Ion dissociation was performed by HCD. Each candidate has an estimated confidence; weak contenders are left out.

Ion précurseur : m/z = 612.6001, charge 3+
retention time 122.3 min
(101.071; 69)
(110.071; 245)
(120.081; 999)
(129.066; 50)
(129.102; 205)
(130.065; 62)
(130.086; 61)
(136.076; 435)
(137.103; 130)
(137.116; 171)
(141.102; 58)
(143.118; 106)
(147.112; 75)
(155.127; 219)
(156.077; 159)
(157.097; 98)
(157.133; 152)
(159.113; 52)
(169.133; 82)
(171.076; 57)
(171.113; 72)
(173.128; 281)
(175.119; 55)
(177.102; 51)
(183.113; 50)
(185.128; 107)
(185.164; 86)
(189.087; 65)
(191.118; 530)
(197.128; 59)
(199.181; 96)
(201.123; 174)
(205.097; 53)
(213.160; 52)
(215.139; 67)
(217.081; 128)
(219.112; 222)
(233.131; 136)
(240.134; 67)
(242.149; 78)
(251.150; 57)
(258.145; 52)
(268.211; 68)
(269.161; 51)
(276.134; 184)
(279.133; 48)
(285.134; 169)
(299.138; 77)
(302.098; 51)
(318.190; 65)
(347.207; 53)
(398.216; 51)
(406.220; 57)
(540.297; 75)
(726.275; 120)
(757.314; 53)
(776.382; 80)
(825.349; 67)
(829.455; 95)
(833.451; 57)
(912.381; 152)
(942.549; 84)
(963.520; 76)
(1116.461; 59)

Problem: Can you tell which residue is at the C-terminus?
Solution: Histidine, H.

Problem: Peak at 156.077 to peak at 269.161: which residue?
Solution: That is a gap of 113.084, so it matches leucine or isoleucine (L/I) (residue mass 113.084).

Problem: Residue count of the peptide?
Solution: The peptide has 16 residues.

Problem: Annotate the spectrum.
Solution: F immonium = 120.081; a2 = 191.118; H immonium = 110.071; b2 = 219.112; b3 = 276.134; y1 = 156.077; y7 = 912.381; y5 = 726.275; y6 = 825.349; GVT-H2O internal = 240.134; y9 = 1116.461; y2-H2O = 251.150; y3 = 406.220; GVT internal = 258.145; DEG internal = 302.098; y2 = 269.161

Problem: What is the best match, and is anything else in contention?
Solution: AFGVTDEGFSVC(+57.02)C(+57.02)HIH [0.99]

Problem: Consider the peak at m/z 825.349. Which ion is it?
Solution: At m/z 825.349 the ion is y6, which denotes the last 6 residues (VCCHIH), charge 1+.